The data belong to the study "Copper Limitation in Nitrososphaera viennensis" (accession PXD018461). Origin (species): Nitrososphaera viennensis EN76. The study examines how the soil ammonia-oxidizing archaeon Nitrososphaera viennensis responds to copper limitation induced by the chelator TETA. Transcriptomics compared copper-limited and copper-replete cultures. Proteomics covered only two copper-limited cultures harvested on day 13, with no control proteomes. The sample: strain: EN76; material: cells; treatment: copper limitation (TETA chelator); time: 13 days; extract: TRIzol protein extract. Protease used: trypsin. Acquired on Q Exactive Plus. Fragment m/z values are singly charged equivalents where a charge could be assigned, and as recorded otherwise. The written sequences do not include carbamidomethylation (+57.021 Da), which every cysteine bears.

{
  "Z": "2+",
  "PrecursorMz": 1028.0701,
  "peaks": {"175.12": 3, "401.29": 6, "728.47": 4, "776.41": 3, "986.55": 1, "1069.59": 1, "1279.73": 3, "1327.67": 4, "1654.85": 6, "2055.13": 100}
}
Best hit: IFMRVEPLPEDIVDLIR
Reliability: highly likely
Other candidates: none close
PTMs: none | Formula: C94H155N23O26S | Calculated mass: 2054.1234 Da | Precursor error: +1.1 ppm | Intensity explained: 100% | Bond coverage: 5 of 16 | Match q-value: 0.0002 | Protein: Elongation factor 2 (fusA, A0A060HQK7) | Protein's organism: Nitrososphaera viennensis | Neutral mass: 2054.126 Da
Assignments:
ion	m/z
y1	175.12
y3	401.29
y6	728.47
b6	776.41
b8	986.55
y9	1069.59
y11	1279.73
b11	1327.67
b14	1654.85
p	2055.13